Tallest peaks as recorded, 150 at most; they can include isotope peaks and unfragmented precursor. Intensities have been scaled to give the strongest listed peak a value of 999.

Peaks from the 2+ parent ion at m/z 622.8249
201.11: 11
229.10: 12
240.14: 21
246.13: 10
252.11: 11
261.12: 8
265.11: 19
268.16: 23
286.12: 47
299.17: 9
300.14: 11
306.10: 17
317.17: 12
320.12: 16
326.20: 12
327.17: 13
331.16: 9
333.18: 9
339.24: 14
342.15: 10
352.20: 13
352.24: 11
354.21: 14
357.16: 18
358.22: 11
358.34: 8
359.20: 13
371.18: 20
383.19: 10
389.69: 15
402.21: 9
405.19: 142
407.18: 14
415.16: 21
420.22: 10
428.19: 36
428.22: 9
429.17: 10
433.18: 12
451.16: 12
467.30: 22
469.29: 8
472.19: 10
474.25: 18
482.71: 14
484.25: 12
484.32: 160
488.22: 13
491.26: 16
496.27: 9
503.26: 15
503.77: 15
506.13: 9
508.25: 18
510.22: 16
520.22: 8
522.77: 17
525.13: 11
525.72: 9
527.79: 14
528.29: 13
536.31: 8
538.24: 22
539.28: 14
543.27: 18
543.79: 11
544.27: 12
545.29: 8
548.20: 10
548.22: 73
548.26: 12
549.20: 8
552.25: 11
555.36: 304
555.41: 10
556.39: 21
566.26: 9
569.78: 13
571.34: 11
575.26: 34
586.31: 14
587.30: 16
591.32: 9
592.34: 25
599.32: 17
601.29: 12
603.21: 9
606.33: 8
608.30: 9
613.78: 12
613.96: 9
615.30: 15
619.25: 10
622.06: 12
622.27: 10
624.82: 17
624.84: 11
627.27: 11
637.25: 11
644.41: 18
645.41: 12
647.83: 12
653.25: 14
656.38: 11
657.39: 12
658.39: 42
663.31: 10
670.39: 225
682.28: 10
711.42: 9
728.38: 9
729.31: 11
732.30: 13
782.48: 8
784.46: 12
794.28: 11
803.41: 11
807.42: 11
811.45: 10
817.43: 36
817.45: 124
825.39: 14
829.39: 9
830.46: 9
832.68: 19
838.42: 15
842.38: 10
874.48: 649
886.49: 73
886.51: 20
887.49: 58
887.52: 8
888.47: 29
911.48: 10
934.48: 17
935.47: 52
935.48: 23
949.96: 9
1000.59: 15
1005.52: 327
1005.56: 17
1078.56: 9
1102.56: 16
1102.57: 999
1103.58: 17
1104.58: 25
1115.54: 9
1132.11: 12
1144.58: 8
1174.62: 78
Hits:
#1 AAPMGFDAPIVR	near certain
Calculated monoisotopic mass: 1243.6383 Da
Precursor mass error: -2.5 ppm
Share of listed intensity explained: 61%
From protein: histidine kinase (CCNA_03675, A0A0H3CCT3)
Location: 582-593
Protein's organism: Caulobacter vibrioides
Order not shown by the fragments: P9-R12
Ion assignments:
* 240.14 = b3
* 286.12 = PMG internal
* 300.14 = APM internal
* 320.12 = GFD internal
* 357.16 = APMG internal
* 371.18 = b4
* 428.19 = b5
* 451.16 = MGFD internal
* 467.30 = y4-NH3
* 484.32 = y4
* 503.26 = y9(2+)
* 543.27 = y10-NH3(2+)
* 548.22 = PMGFD internal
* 555.36 = y5
* 575.26 = b6
* 587.30 = y11(2+)
* 619.25 = PMGFDA internal
* 670.39 = y6
* 817.45 = y7
* 874.48 = y8
* 1005.52 = y9
* 1102.57 = y10
* 1103.58 = y10 isotope

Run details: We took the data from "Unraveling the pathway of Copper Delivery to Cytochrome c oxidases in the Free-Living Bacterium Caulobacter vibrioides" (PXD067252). Biological source: Caulobacter vibrioides NA1000. The study examines how Caulobacter vibrioides delivers copper to its aa3-type and cbb3-type cytochrome c oxidases, including the roles of the FixI ATPase, the PccA chaperone, CtaG and the outer membrane receptor TccA. Label-free proteomics compared whole-cell proteomes of wild type and Cu-trafficking or oxidase mutants, and of cells grown aerobically or microaerobically in PYE medium. The sample: strain: NA1000; material: whole cells. Proteins were subjected to digestion with trypsin. Measured on timsTOF Pro.